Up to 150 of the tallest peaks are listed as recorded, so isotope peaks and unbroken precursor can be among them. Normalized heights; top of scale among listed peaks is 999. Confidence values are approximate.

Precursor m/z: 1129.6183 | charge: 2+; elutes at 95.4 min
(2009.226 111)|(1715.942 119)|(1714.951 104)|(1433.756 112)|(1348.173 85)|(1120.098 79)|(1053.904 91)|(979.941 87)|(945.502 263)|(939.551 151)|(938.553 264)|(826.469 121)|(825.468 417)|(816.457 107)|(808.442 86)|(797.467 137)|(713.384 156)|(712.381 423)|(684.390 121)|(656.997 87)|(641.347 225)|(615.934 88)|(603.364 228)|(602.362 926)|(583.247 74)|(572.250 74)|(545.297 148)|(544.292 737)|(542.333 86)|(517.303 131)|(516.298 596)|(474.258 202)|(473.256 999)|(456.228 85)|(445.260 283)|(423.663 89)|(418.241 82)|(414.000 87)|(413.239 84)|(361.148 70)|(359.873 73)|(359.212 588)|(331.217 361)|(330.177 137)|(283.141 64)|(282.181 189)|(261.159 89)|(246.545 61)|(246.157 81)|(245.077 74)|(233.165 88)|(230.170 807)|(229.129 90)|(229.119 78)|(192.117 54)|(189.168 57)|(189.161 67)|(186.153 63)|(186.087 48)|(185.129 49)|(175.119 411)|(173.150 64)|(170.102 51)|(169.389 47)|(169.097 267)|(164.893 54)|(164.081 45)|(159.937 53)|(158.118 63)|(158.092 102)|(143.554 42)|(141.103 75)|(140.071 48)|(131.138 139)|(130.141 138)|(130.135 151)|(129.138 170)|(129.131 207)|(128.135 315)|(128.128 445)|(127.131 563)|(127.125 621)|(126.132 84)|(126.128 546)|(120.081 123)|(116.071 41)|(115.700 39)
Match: (tmt)-ENAPAIIFIDEVDAIATAR [99%]
Modified residues: a TMT 6/10/11-plex tag on the N-terminus | Calculated monoisotopic mass: 2257.2157 Da | Mass error: +2.8 ppm | Bond coverage: 13 of 18 | Precursor neutral mass: 2257.222 Da | Order not fixed by the main ion series: F8-D10, V12-D13, A14-I15, A16-T17
Interpreted peaks:
ion	m/z
imm. F	120.081
reporter	126.128
reporter	126.132
reporter	127.125
reporter	127.131
reporter	128.128
reporter	128.135
reporter	129.131
reporter	129.138
reporter	130.135
reporter	130.141
reporter	131.138
AP-CO internal	141.103
y(1)-NH3	158.092
AP internal	169.097
AP internal M+1	170.102
y(1)	175.119
AI internal	185.129
NA internal	186.087
ID internal	229.119
y(2)-NH3	229.129
cleaved tag	230.170
IF-CO internal	233.165
DE internal	245.077
y(2)	246.157
IF internal	261.159
PAI internal	282.181
NAP internal	283.141
y(3)-NH3	330.177
a(1)	331.217
b(1)	359.212
y(4)	418.241
a(2)	445.260
b(2)-NH3	456.228
b(2)	473.256
b(2) M+1	474.258
a(3)	516.298
a(3) M+1	517.303
PAIIF internal	542.333
b(3)	544.292
b(3) M+1	545.297
y(6)	602.362
y(6) M+1	603.364
b(4)	641.347
a(5)	684.390
b(5)	712.381
b(5) M+1	713.384
a(6)	797.467
b(6)-NH3	808.442
y(8)	816.457
b(6)	825.468
b(6) M+1	826.469
b(7)	938.553
b(7) M+1	939.551
y(9)	945.502
y(13)	1433.756
y(16)	1714.951
y(16) M+1	1715.942

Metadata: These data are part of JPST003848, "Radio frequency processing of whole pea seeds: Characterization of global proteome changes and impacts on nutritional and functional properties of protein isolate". Taxon: Lathyrus oleraceus subsp. oleraceus. Sample conditions: material: seed protein isolate. Protease used: trypsin. The fragmentation method was HCD, and the measurements were made on Q Exactive.